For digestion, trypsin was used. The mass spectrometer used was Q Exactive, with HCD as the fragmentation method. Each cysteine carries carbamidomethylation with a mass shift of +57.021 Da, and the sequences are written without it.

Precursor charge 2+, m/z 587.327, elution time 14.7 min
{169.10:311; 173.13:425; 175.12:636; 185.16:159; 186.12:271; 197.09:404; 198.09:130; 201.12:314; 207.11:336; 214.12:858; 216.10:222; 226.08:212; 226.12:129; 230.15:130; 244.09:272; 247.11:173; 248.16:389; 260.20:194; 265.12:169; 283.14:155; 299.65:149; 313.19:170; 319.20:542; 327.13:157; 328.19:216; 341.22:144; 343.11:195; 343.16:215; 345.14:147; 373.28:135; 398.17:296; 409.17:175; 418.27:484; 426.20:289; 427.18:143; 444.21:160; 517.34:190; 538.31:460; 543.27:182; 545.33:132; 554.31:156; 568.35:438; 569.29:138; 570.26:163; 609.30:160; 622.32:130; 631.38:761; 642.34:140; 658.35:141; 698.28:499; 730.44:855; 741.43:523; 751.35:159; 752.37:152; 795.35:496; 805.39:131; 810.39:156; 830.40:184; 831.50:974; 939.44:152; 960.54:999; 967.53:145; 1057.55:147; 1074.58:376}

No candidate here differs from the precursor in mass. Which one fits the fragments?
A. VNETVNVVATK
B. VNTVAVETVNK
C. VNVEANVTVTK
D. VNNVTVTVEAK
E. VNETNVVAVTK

The answer is A. For the b and y ions, the match counts are 13 for A, 3 for B, 5 for C, 3 for D and 10 for E.

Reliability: 0.85
Other contenders: VNETVNVVTAK (prob. 0.10)
Interpreted peaks under the best match: 960.54 -> y9 | 831.50 -> y8 | 214.12 -> b2 | 730.44 -> y7 | 631.38 -> y6 | 319.20 -> y3 | 418.27 -> y4 | 173.13 -> TV-CO internal | 197.09 -> b2-NH3 | 248.16 -> y2 | 1074.58 -> y10 | 201.12 -> TV internal | 426.20 -> b4-H2O | 244.09 -> NE internal | 186.12 -> a2 | 216.10 -> NE-CO internal | 343.16 -> b3 | 226.08 -> NE-H2O internal | 517.34 -> y5 | 543.27 -> b5 | 313.19 -> VNV internal | 444.21 -> b4 | 327.13 -> NET-H2O internal | 1057.55 -> y10-NH3 | 345.14 -> NET internal | 427.18 -> b4-NH3 | 230.15 -> y2-H2O